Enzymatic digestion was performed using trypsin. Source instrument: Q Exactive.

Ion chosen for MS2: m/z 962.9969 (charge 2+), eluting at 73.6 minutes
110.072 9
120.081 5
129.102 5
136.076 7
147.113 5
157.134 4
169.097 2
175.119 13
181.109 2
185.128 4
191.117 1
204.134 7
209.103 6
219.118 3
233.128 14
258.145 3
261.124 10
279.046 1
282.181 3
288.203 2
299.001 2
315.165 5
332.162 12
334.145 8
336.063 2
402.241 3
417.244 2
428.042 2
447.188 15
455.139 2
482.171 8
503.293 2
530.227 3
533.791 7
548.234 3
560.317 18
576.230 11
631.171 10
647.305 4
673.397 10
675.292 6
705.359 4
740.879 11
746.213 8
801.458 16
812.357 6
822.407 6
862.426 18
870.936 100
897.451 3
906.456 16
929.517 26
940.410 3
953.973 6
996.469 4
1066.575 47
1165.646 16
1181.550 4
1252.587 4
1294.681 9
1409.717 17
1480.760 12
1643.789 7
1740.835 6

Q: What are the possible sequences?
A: LAPYADEVHQQIGTNIR 99%

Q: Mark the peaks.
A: 110.072 (imm. H) | 136.076 (imm. Y) | 157.134 (a2) | 169.097 (int AP) | 175.119 (y1) | 185.128 (b2) | 233.128 (int PY-CO) | 261.124 (int PY) | 282.181 (b3) | 288.203 (y2) | 332.162 (int APY) | 402.241 (y3) | 447.188 (int PYAD) | 503.293 (y4) | 533.791 (y9²⁺) | 560.317 (y5) | 576.230 (int PYADE) | 673.397 (y6) | 705.359 (y12²⁺) | 740.879 (y13²⁺) | 801.458 (y7) | 822.407 (y14²⁺) | 862.426 (y15-NH3²⁺) | 870.936 (y15²⁺) | 897.451 (y16-H2O²⁺) | 906.456 (y16²⁺) | 929.517 (y8) | 996.469 (b9) | 1066.575 (y9) | 1165.646 (y10) | 1252.587 (b11) | 1294.681 (y11) | 1409.717 (y12) | 1480.760 (y13)

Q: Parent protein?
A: Apolipoprotein A-IV (apoAIV, O93601), residues 112 to 128; number of other genes with the same peptide: 1.